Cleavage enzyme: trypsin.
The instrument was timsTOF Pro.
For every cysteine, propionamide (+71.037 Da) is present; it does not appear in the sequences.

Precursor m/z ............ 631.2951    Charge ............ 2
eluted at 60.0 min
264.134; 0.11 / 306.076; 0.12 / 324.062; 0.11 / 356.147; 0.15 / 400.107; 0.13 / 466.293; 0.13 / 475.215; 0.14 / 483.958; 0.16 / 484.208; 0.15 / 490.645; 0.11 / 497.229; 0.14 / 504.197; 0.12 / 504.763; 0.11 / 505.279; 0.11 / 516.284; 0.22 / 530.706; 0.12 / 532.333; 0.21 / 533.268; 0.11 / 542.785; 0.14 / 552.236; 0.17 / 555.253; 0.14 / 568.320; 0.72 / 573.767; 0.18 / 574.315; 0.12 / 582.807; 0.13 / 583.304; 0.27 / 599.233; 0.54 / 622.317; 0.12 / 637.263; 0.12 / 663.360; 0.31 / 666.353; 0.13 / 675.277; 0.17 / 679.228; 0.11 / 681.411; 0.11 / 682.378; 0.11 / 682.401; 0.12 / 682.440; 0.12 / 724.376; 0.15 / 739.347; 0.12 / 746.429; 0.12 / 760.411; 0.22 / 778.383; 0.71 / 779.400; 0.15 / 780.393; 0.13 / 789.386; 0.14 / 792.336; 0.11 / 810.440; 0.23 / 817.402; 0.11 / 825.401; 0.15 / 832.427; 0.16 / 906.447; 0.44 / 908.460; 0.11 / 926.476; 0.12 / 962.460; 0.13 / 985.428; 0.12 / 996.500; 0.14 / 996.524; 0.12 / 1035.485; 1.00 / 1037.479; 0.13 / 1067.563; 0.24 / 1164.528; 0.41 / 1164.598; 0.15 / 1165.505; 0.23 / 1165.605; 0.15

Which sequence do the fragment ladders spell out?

Precursor: m/z 631.2951; charge: 2+; neutral mass: 1260.576 Da.

y series, reading in from the C-terminus, initial value water plus a proton (19.018):
y(n) 516.284: +497.266 = a stretch that the mass alone does not identify
y(n) 663.360: +147.076 = F
y(n) 778.383: +115.023 = D
y(n) 906.447: +128.064 = Q
y(n) 1035.485: +129.038 = E
y(n) 1164.528: +129.043 = E
What remains between the final y ion and the whole peptide (MH+)? 97.05 = P

Stepping through the b ions from the N-terminus, beginning from a proton (1.007):
b(n) 356.147: +355.140 = a stretch that the mass alone does not identify
b(n) 484.208: +128.061 = Q
b(n) 599.233: +115.025 = D

These singly charged ions give only part of the sequence: PEEQDF[gap 497.266].

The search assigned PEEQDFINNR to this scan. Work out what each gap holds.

497.266 = INNR (calculated 497.271)
Whole peptide: calculated 1260.573 Da, measured 1260.576.

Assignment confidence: almost certain, 99%
Peak labels:
356.147: b3
484.208: b4
516.284: y4
573.767: y9-H2O++
599.233: b5
663.360: y5
778.383: y6
906.447: y7
1035.485: y8
1164.528: y9